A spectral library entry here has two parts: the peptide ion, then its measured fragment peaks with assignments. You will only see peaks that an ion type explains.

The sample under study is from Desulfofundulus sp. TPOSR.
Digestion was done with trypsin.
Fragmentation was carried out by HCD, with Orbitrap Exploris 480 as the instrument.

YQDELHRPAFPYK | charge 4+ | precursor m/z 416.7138
	{101.072, 3} imm. Q
	{102.056, 2} imm. E
	{110.072, 6} imm. H
	{120.081, 15} imm. F
	{129.103, 20} y1-H2O
	{130.087, 13} y1-NH3
	{136.076, 100} imm. Y
	{147.114, 16} y1
	{204.120, 3} y3 2+
	{227.067, 2} internal DE-H2O
	{245.078, 2} internal DE
	{292.132, 4} b2
	{310.176, 5} y2
	{339.192, 3} y8 3+
	{361.704, 3} y6 2+
	{376.885, 4} y9 3+
	{407.162, 2} b3
	{407.232, 11} y3
	{439.749, 8} y7 2+
	{458.243, 5} y11 3+
	{508.280, 22} y8 2+
	{555.773, 7} b9 2+
	{564.827, 5} y9 2+
	{629.310, 7} b10 2+
	{669.324, 3} b11-NH3 2+
	{669.822, 3} b11-NH3 2+ M+1
	{686.858, 4} y11 2+
	{722.403, 6} y6
Est. probability: 99%

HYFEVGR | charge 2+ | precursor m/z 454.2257
	{102.056, 5} imm. E
	{110.072, 100} imm. H
	{112.088, 3} imm. R-NH3
	{120.081, 13} imm. F
	{136.077, 11} imm. Y
	{158.094, 4} y1-NH3
	{175.120, 15} y1
	{215.115, 3} y2-NH3
	{273.136, 39} a2
	{277.119, 3} internal FE
	{301.131, 26} b2
	{311.141, 3} internal YF
	{314.186, 5} y3-NH3
	{331.210, 10} y3
	{430.190, 6} b3-H2O
	{445.225, 6} prec-H2O 2+
	{460.254, 10} y4
	{607.323, 70} y5
	{770.388, 78} y6
Est. probability: 99%